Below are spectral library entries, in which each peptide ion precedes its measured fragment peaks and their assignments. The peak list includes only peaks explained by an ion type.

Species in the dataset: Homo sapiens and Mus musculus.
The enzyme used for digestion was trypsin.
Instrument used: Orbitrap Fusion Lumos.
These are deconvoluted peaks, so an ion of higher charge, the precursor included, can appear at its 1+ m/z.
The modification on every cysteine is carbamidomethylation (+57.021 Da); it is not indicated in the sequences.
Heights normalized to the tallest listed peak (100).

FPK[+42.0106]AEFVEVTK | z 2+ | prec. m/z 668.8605
120.08 33 imm F
126.09 15 imm K(ac)-NH3
129.10 23 y1-H2O
130.09 13 y1-NH3
147.11 23 y1
173.13 12 internal-VT-CO
201.12 8 internal-VT
217.13 10 a2
219.15 9 internal-FV-CO
230.15 5 y2-H2O
240.17 10 internal-PK[+42.0106]-CO
245.13 9 b2
247.15 7 internal-FV
248.16 26 y2
268.17 19 internal-PK[+42.0106]
339.20 11 internal-PK[+42.0106]A
347.23 13 y3
398.20 8 b3-NH3
415.23 26 b3
468.24 7 internal-PK[+42.0106]AE
476.27 7 y4
486.27 6 b4
615.31 15 b5
714.38 6 internal-PK[+42.0106]AEFV
722.40 5 y6
851.45 14 y7
861.45 7 b7
922.49 45 y8
990.50 17 b8
1092.59 41 y9
1189.65 100 y10
1336.72 73 precursor
P(correct): 0.90